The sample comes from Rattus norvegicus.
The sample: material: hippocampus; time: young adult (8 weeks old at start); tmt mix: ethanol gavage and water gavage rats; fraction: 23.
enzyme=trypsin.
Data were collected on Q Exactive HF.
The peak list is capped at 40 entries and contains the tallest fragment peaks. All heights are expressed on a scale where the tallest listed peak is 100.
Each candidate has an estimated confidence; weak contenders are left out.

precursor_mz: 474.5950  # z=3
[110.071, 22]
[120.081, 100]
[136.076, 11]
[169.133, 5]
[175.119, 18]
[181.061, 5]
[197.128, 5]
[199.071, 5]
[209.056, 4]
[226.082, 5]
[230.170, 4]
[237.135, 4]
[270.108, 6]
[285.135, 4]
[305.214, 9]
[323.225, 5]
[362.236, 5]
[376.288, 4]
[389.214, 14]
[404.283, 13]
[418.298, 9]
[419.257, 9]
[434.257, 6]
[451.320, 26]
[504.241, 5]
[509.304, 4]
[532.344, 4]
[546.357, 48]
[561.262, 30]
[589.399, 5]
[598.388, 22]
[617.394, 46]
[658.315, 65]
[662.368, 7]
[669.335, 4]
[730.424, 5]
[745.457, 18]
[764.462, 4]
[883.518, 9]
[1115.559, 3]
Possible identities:
1) [+304.2071]-VAAAFPGDVDR: 99%
Modified residues: a TMTpro tag on the N-terminus
Monoisotopic mass: 1420.7635 Da
Explained intensity: 64%
Bonds covered: 8 of 10
Observed mass: 1420.763 Da
Residues the ladder does not order: V9-D10
Annotated peaks:
* 120.081 = F immonium
* 658.315 = y6
* 546.357 = b3
* 617.394 = b4
* 561.262 = y5
* 175.119 = y1
* 389.214 = y3
* 404.283 = b1
* 305.214 = whole tag
* 270.108 = internal PGD
* 589.399 = a4
* 504.241 = y4
* 764.462 = b5
* 376.288 = a1